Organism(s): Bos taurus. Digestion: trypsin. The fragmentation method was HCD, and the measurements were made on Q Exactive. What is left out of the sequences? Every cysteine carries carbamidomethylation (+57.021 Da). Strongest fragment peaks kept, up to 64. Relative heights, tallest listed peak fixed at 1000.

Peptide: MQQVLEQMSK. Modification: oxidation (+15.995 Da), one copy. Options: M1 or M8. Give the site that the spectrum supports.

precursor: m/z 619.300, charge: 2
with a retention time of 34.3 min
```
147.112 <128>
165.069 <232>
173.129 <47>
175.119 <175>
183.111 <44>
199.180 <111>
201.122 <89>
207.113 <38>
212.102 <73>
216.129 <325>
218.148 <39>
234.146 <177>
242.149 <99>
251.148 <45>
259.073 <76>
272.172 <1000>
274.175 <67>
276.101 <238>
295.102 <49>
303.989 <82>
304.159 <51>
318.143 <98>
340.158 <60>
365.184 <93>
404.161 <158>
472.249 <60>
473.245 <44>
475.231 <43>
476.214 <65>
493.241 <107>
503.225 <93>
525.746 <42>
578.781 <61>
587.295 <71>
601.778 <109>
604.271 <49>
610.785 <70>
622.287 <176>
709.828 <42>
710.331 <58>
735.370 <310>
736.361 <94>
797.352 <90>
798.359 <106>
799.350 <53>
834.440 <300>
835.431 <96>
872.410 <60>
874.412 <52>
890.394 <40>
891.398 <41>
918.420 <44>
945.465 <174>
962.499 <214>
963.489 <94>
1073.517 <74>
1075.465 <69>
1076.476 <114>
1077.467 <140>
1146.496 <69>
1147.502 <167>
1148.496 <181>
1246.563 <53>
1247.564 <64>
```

Looking at b2 at 276.101, y6 at 735.370 and y7 at 834.440, the match is with M1, not with M8. M1 is the modified position, so the peptide reads M[Oxidation]QQVLEQMSK.

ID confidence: 0.99
What each peak is: y1 147.112, y2 234.146, y3 365.184, y4 493.241, y5 622.287, y6 735.370, y7 834.440, y8 962.499, b2 276.101, b3 404.161, b4 503.225, y4-H2O 475.231, y4-NH3 476.214, y5-H2O 604.271, y8-NH3 945.465, y8-NH3²⁺ 473.245, y9-NH3 1073.517, b2-CH4SO 212.102, b2-NH3 259.073, prec-NH3²⁺ 610.785